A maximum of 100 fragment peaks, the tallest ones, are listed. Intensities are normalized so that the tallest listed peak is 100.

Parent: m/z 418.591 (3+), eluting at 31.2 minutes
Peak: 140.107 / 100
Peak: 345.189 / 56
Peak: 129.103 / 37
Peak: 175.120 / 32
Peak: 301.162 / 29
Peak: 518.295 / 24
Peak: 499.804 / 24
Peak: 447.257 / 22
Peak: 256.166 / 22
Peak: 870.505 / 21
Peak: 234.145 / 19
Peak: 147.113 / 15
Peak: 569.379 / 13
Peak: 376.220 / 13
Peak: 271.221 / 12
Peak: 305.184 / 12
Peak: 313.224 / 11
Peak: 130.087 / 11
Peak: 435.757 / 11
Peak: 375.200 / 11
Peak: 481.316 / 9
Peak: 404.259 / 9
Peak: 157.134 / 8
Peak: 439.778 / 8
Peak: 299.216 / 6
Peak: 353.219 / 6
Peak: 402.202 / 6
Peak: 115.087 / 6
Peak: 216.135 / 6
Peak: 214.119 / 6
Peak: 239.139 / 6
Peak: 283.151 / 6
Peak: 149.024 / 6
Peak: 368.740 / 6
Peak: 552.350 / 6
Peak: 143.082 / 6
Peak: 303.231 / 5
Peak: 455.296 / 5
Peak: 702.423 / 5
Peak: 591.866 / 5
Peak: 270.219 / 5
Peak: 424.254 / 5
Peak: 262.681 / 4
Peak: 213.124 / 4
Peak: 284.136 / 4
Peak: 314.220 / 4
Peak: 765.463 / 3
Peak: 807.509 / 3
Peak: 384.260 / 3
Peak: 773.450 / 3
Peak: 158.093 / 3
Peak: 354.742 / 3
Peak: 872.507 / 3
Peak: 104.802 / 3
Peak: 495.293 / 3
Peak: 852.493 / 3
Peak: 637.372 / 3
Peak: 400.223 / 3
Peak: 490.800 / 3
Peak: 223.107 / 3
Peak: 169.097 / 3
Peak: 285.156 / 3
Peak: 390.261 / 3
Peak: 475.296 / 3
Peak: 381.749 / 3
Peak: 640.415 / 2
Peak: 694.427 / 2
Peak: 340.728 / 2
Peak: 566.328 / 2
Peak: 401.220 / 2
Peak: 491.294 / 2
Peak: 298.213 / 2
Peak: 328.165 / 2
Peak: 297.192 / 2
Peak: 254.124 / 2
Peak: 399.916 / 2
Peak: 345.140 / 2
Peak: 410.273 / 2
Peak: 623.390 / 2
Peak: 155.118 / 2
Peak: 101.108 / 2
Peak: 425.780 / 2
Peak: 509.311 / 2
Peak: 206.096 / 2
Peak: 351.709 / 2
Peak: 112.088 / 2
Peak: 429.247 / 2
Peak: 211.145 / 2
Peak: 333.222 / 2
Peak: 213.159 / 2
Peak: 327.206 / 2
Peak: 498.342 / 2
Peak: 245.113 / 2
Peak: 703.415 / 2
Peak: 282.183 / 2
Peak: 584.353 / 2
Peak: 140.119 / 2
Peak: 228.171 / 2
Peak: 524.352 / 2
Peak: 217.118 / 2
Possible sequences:
1. AK(prop)KPAK(prop)AAAASK: 90%
Modifications: propionylation on K2 and propionylation on K6 | Theoretical neutral mass: 1252.7503 Da | Share of listed intensity explained: 44% | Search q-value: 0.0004 | Taxon: Homo sapiens
What each peak is: 101.108 [Imm-K]; 129.103 [y1-H2O]; 130.087 [y1-NH3]; 147.113 [y1]; 214.119 [int AAA]; 216.135 [y2-H2O]; 217.118 [y2-NH3]; 228.171 [a2]; 234.145 [y2]; 239.139 [b2-NH3]; 256.166 [b2]; 285.156 [int AAAA]; 297.192 [int KPA]; 305.184 [y3]; 327.206 [int AK(prop)A]; 351.709 [y7++]; 353.219 [int PAK(prop)]; 368.740 [b6++]; 376.220 [y4]; 384.260 [b3]; 404.259 [b7++]; 424.254 [int PAK(prop)A]; 429.247 [y5-H2O]; 435.757 [y9++]; 439.778 [b8++]; 447.257 [y5]; 475.296 [b9++]; 481.316 [b4]; 490.800 [y10-H2O++]; 491.294 [y10-NH3++]; 495.293 [int PAK(prop)AA]; 499.804 [y10++]; 518.295 [y6]; 552.350 [b5]; 566.328 [int PAK(prop)AAA]; 591.866 [y11++]; 773.450 [y8]; 807.509 [b7]; 852.493 [y9-H2O]; 870.505 [y9]

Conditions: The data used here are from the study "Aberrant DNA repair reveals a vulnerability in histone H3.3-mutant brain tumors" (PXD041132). Sample: Homo sapiens. Sample conditions: strain: U2OS; material: cells (histone gel bands from total extract). Enzymatic digestion was performed using trypsin. Run on Q Exactive HF, fragmented with HCD.